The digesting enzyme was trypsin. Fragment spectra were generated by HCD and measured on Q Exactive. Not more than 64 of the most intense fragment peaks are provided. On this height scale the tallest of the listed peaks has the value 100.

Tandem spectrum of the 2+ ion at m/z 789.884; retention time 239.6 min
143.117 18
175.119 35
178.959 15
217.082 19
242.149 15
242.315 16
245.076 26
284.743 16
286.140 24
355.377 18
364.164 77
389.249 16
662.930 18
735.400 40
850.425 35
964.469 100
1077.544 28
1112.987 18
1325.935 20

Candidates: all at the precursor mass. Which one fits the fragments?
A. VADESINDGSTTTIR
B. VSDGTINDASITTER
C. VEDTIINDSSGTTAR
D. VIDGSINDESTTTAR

Option A.

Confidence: secure
Peak annotations:
ion	m/z
a2+	143.117
y1+	175.119
internal ES	217.082
internal DE	245.076
b3+	286.140
y3+	389.249
y7+	735.400
y8+	850.425
y9+	964.469
y10+	1077.544